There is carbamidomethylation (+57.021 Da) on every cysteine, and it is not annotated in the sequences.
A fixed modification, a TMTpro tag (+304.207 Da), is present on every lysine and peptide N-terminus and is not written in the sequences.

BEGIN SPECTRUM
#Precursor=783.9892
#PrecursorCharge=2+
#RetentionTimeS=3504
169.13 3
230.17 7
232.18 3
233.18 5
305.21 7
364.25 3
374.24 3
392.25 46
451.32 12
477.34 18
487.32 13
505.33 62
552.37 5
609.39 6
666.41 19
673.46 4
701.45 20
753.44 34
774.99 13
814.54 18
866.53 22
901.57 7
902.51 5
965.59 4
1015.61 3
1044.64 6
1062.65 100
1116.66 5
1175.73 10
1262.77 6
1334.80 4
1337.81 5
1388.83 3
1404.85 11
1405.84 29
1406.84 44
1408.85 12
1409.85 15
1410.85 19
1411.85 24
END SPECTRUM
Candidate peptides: {"SIPVLSGGTK": "99%"}
PTMs: only the fixed ones | Chemical formula: C58[13C]14H125N13[15N]4O20 | Error: +0.0 ppm | Bonds covered: 9 of 9 | Protein match: Intermembrane lipid transfer protein VPS13C (Vps13c, Q8BX70) | Cleavage: one end was not made by the enzyme | Order not shown by the fragments: none
Annotated peaks: 451.32 (y1), 552.37 (y2), 609.39 (y3), 666.41 (y4), 753.44 (y5), 866.53 (y6), 965.59 (y7), 1062.65 (y8), 1175.73 (y9), 392.25 (b1), 505.33 (b2), 701.45 (b4), 814.54 (b5), 901.57 (b6), 1015.61 (b8), 1116.66 (b9), 1044.64 (y8-H2O), 487.32 (b2-H2O), 364.25 (a1), 477.34 (a2), 673.46 (a4), 774.99 (prec-H2O 2+), 305.21 (tag ion)

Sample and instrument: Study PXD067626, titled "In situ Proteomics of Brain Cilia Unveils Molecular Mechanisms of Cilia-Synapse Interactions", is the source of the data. Taxon: Mus musculus. Sample details: extract: streptavidin-enriched biotinylated proteins; fraction: fraction 10. Protease for the digest: trypsin. Precursor fragmentation: HCD.